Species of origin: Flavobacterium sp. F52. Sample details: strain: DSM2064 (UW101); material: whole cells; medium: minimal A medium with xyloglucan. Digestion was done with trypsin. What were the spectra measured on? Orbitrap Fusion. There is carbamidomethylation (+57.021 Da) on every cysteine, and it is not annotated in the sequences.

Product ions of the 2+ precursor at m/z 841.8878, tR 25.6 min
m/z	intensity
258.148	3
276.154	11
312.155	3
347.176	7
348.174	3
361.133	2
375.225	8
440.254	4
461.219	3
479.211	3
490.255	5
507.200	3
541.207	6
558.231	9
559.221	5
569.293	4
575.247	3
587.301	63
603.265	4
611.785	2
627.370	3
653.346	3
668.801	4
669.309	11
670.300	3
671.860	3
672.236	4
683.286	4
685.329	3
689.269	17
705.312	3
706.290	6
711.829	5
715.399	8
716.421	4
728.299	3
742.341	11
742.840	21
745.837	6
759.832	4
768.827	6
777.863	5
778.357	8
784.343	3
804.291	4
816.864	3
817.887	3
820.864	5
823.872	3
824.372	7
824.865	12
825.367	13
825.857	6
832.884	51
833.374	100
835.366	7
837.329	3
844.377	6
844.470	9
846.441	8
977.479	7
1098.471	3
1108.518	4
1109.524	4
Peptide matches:
1. QAFNNMMMKPDVEK 0.99
Chemical formula: C71H115N19O22S3 | Precursor mass error: -0.9 ppm | Share of listed intensity explained: 67% | Backbone bonds with an ion: 13 of 13 | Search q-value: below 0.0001 | Order not fixed by the main ion series: none
Assignments:
258.148 y_2-H2O
276.154 y_2
312.155 int PDV
347.176 b_3
375.225 y_3
440.254 int KPDV
461.219 b_4
490.255 y_4
507.200 int FNNM
558.231 b_5-NH3
569.293 y_5-H2O
575.247 b_5
587.301 y_5
603.265 y_10-NH3++
611.785 y_10++
668.801 y_11++
689.269 b_6-NH3
706.290 b_6
715.399 y_6
742.341 y_12++
759.832 b_13-H2O++
768.827 b_13++
777.863 y_13++
832.884 precursor-H2O++
833.374 precursor-NH3++
837.329 b_7
846.441 y_7
977.479 y_8
1108.518 y_9
1109.524 y_9 M+1